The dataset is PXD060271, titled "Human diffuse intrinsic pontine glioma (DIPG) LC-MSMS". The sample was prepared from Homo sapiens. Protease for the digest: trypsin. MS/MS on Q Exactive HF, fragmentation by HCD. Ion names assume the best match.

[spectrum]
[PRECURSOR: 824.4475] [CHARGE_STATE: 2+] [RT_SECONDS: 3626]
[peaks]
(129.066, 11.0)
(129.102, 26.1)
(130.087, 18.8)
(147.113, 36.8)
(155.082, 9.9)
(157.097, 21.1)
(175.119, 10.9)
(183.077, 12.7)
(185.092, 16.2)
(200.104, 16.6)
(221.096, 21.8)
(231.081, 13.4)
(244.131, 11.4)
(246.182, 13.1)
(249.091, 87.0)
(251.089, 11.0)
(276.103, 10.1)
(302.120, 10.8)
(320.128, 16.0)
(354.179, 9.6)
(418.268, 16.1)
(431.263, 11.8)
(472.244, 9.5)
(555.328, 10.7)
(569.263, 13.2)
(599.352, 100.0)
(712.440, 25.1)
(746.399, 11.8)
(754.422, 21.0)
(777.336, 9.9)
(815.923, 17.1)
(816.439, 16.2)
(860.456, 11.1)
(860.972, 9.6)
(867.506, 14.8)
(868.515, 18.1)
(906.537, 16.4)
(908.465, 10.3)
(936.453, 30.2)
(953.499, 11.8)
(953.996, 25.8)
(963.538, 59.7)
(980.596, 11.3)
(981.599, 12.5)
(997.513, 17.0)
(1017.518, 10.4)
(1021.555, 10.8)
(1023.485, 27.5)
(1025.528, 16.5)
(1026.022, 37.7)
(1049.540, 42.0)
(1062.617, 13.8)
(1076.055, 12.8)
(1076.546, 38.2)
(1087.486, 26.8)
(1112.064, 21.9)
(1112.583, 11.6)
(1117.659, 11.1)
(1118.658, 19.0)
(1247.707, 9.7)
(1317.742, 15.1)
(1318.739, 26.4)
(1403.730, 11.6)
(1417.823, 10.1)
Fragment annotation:
a2: 129.102
y1-NH3: 130.087
y1: 147.113
b2: 157.097
b3: 244.131
y2: 246.182
int PAGGA: 354.179
y5: 431.263
b5: 472.244
b6-NH3: 569.263
y7: 599.352
y8: 712.440
y15(2+): 746.399
precursor-NH3(2+): 815.923
a9: 908.465
b9: 936.453
y10: 963.538
b10: 1049.540
y11: 1062.617
First choice: VGSLDNVGH(cam)LPAGGAVK
Confidence in the match: medium
Precursor neutral mass: 1646.880 Da